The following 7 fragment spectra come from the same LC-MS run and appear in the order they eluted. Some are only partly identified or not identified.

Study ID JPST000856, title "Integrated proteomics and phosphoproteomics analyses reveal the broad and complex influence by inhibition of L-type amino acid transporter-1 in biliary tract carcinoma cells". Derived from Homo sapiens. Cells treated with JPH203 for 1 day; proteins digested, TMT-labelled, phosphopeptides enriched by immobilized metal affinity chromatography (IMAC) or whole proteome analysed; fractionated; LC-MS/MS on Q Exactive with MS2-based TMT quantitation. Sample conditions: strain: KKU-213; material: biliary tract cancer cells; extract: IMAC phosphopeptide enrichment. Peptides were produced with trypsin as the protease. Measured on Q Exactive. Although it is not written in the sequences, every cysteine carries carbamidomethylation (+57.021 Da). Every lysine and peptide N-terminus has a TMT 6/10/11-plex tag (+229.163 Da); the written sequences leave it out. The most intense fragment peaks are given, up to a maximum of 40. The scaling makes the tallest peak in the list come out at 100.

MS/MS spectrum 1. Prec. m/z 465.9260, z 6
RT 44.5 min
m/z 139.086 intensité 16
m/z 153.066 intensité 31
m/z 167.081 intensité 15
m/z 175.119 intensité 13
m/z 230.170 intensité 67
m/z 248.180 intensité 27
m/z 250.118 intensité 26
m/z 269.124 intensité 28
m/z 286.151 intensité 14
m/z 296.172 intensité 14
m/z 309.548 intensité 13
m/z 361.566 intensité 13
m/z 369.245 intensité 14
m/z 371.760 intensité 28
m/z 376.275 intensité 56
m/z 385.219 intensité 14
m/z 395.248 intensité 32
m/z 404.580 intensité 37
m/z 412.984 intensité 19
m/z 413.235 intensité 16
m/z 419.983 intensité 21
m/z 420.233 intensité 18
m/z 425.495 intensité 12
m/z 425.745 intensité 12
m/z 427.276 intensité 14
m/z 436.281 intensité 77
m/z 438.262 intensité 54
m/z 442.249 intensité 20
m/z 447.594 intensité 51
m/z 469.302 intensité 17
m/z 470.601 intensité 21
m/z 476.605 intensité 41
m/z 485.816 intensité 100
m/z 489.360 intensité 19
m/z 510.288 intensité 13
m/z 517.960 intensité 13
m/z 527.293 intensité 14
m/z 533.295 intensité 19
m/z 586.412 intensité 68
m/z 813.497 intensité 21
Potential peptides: {"RPNKQEESES[Phospho]PVERPLK": 0.60, "RPNKQEES[Phospho]ESPVERPLK": 0.35}
Positional isomers that this scan does not fully resolve.
Peak labels for the leading candidate: whole tag (230.170), internal ER (286.151), b5+++ (361.566), y4++ (371.760), y1+ (376.275), internal VER (385.219), b6+++ (404.580), y5-H2O++ (427.276), y5++ (436.281), b7+++ (447.594), b4-NH3++ (469.302), b8+++ (476.605), y6++ (485.816), y2+ (489.360), y3+ (586.412)

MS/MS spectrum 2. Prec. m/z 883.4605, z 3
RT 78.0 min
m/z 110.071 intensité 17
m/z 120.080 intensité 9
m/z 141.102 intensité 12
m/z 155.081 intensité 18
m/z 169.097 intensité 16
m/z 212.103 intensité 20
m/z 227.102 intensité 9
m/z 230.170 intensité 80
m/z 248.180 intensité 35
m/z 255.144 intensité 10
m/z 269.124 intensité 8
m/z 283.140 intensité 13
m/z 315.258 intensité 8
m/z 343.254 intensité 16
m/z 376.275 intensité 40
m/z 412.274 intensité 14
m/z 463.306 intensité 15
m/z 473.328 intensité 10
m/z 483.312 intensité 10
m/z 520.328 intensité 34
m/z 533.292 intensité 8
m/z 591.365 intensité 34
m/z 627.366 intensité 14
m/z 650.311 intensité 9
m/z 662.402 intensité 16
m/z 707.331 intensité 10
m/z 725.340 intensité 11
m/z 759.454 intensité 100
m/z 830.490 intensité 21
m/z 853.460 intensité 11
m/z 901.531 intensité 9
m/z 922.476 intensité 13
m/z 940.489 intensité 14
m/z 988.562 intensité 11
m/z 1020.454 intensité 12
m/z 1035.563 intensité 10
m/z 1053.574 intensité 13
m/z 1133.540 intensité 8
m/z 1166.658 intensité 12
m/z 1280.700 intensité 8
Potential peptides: {"IS[Phospho]ASGPESLLGGPGGASAAPAAGSK": 0.99}
Calculated monoisotopic mass: 2647.3624 Da
Precursor mass error: -1.0 ppm
Order taken from the database: S2-G5, P6-A16
Peak labels: internal AP-CO (141.102), internal GP (155.081), internal AP (169.097), internal GGP (212.103), internal PE (227.102), whole tag (230.170), internal GGPG (269.124), internal PGGA (283.140), a1+ (315.258), b1+ (343.254), y1+ (376.275), b2-H3PO4+ (412.274), y2+ (463.306), b3-H3PO4+ (483.312), y3+ (520.328), y4+ (591.365), b5-H3PO4+ (627.366), b4-H2O+ (650.311), y5+ (662.402), b5-H2O+ (707.331), b5+ (725.340), y6+ (759.454), y7+ (830.490), b7-H3PO4+ (853.460), y8+ (901.531), b8-H3PO4+ (940.489), y9+ (988.562), b8-H2O+ (1020.454), b9-H3PO4+ (1053.574), b9-H2O+ (1133.540), b10-H3PO4+ (1166.658), b12-H3PO4+ (1280.700)

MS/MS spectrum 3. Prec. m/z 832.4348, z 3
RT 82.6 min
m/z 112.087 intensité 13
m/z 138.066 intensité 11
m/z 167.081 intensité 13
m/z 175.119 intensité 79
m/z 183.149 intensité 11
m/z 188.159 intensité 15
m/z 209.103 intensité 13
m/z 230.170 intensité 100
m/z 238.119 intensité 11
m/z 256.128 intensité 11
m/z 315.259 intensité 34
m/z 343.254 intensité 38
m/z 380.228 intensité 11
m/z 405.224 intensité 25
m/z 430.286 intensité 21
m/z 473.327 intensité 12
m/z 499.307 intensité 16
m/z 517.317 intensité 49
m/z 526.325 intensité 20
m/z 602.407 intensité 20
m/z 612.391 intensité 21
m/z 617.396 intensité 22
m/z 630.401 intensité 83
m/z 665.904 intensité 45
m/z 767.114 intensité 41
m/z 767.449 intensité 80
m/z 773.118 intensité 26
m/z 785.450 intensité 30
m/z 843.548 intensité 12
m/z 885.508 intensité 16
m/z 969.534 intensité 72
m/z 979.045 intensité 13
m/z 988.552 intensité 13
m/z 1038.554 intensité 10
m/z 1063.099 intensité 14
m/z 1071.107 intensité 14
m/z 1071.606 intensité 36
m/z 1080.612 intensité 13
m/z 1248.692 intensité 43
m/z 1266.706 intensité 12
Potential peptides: {"ISSLPVS[Phospho]RPIS[Phospho]PSPSAILER": 0.90}
Calculated monoisotopic mass: 2494.2800 Da
Precursor mass error: +1.0 ppm
Order taken from the database: P5-S11, P12-S13, P14-E19
Peak labels: immonium R-NH3 (112.087), y1+ (175.119), whole tag (230.170), internal PSA-H2O (238.119), internal PSA (256.128), a1+ (315.259), b1+ (343.254), b2+ (430.286), b3-H2O+ (499.307), b3+ (517.317), b8-H3PO4++ (526.325), a4+ (602.407), b4-H2O+ (612.391), b4+ (630.401), y7+ (785.450), y9+ (969.534), y10-H3PO4+ (1038.554), y12-H3PO4+ (1248.692)

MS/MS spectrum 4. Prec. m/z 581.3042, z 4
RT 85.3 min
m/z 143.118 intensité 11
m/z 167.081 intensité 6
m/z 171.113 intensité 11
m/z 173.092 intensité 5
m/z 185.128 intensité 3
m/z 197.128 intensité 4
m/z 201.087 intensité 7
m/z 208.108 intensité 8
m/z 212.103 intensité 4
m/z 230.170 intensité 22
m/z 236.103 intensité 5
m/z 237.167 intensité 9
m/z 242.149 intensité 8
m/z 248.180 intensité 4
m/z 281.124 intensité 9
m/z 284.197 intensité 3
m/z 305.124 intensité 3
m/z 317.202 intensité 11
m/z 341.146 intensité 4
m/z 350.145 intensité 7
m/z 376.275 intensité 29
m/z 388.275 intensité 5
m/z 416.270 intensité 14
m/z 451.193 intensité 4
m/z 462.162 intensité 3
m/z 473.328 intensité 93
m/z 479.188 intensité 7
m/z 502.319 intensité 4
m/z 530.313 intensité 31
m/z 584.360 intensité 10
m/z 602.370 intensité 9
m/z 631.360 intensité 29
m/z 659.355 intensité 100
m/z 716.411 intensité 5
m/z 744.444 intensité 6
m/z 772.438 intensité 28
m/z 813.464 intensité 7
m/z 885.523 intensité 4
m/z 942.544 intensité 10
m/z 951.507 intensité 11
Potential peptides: {"SVNEILGLAESS[Phospho]PNEPK": 0.75, "SVNEILGLAES[Phospho]SPNEPK": 0.25}
Positional isomers that this scan does not fully resolve.
Peak labels for the leading candidate: internal LG-CO (143.118), internal LG (171.113), internal AE-CO (173.092), internal LA (185.128), internal AE (201.087), internal PN (212.103), whole tag (230.170), y2++ (237.167), internal GLA (242.149), internal ILG (284.197), b1+ (317.202), internal PNE (341.146), y1+ (376.275), a2+ (388.275), b2+ (416.270), y2+ (473.328), a3+ (502.319), b3+ (530.313), y3-H2O+ (584.360), y3+ (602.370), a4+ (631.360), b4+ (659.355), y4+ (716.411), a5+ (744.444), b5+ (772.438), y5+ (813.464), b6+ (885.523), b7+ (942.544)

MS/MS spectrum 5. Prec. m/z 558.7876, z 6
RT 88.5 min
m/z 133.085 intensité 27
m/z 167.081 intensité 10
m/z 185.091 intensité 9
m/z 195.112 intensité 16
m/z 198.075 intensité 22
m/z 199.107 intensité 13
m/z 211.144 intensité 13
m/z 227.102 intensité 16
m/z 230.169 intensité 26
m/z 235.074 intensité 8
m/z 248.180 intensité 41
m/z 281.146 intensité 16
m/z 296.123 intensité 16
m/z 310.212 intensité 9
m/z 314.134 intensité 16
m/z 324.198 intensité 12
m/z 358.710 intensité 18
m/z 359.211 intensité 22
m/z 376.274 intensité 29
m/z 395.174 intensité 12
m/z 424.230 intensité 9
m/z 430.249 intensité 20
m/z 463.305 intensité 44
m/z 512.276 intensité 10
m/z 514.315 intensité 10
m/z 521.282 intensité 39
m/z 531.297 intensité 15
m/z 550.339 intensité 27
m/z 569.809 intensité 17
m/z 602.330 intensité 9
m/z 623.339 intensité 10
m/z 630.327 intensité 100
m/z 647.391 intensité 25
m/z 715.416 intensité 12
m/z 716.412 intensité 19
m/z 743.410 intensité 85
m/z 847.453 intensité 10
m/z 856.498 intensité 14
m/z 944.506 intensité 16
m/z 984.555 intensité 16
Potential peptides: {"EAEALLQSMGLTPESPIVPPPM[Oxidation]S[Phospho]PSSK": 0.80}
Peak labels: internal SP-H2O (167.081), internal SP (185.091), internal PP (195.112), internal TP (199.107), internal PI (211.144), internal PE (227.102), whole tag (230.169), internal PES-H2O (296.123), internal PIV (310.212), internal PES (314.134), y4++ (324.198), y5-H3PO4++ (358.710), b1+ (359.211), y1+ (376.274), b2+ (430.249), y2+ (463.305), a3+ (531.297), y3+ (550.339), a4+ (602.330), internal PESPIV (623.339), b4+ (630.327), y4+ (647.391), a5+ (715.416), y5-H3PO4+ (716.412), b5+ (743.410), b6+ (856.498), b7+ (984.555)

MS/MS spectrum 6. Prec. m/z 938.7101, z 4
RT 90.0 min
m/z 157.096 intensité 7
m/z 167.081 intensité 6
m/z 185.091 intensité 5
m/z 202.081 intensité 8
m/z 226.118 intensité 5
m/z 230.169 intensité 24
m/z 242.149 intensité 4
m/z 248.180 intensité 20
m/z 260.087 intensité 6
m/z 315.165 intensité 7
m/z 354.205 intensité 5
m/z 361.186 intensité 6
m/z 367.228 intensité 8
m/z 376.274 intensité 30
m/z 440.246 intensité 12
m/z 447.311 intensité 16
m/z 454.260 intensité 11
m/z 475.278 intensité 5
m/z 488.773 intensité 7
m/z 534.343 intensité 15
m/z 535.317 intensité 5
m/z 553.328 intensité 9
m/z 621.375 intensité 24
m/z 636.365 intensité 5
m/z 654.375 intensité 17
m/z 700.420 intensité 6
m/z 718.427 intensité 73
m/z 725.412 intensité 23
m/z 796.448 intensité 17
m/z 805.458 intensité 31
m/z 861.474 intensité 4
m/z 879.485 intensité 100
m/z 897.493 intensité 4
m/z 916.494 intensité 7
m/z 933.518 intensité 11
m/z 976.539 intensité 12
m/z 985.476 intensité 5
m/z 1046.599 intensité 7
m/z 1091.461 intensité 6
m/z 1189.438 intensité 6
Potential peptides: {"HSVTAAT[Phospho]PPPS[Phospho]PTSGESGDLLSNLLQSPSSAK": 0.45, "HSVTAAT[Phospho]PPPSPTSGES[Phospho]GDLLSNLLQSPSSAK": 0.15, "HSVTAAT[Phospho]PPPSPTS[Phospho]GESGDLLSNLLQSPSSAK": 0.10, "HSVTAAT[Phospho]PPPSPTSGESGDLLS[Phospho]NLLQSPSSAK": 0.10}
Positional isomers that this scan does not fully resolve.
Peak labels for the leading candidate: internal SP-CO (157.096), internal SP-H2O (167.081), internal SP (185.091), internal SN (202.081), whole tag (230.169), internal LQ (242.149), internal SGD (260.087), internal LSN (315.165), b5-H2O++ (354.205), b1+ (367.228), y1+ (376.274), b7-H3PO4++ (440.246), y2+ (447.311), b2+ (454.260), b8-H3PO4++ (488.773), y3+ (534.343), b3-H2O+ (535.317), b3+ (553.328), y4+ (621.375), b4-H2O+ (636.365), b4+ (654.375), y5-H2O+ (700.420), y5+ (718.427), b5+ (725.412), b6+ (796.448), y6+ (805.458), b7-H3PO4+ (879.485), y7-NH3+ (916.494), y7+ (933.518), b8-H3PO4+ (976.539), y8+ (1046.599)

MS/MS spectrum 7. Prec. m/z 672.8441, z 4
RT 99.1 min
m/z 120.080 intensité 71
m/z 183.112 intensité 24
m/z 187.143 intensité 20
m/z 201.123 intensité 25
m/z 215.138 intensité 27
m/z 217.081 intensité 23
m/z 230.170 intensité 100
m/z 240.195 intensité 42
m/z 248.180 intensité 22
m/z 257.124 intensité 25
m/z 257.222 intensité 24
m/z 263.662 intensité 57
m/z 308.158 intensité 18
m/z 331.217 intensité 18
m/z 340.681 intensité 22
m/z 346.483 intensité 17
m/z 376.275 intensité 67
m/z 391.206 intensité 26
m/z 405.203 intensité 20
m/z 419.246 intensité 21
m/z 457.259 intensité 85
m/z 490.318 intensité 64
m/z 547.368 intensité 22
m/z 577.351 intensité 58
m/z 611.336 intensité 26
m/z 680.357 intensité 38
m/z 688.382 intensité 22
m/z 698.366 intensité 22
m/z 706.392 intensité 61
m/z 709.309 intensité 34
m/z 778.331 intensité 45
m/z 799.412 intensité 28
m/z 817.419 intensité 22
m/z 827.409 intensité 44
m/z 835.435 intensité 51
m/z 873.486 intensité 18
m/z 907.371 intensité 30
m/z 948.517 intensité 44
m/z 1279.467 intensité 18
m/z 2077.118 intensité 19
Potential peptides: {"TGS[Phospho]PGSEVVTLQQFLEESNK": 0.99}
Calculated monoisotopic mass: 2687.3461 Da
Precursor mass error: +0.4 ppm
Order taken from the database: G2-G5, S6-F14
Peak labels: immonium F (120.080), internal VT-H2O (183.112), internal TL-CO (187.143), internal VT (201.123), internal TL (215.138), internal SE (217.081), whole tag (230.170), internal QQ (257.124), b1+ (331.217), y1+ (376.275), b3-H3PO4+ (457.259), y2+ (490.318), y3+ (577.351), b5-H3PO4+ (611.336), y4-H2O+ (688.382), b6-H3PO4+ (698.366), y4+ (706.392), b5+ (709.309), b6-H2O+ (778.331), y5-H2O+ (817.419), b7-H3PO4+ (827.409), y5+ (835.435), y13-H2O++ (873.486), b7-H2O+ (907.371), y6+ (948.517)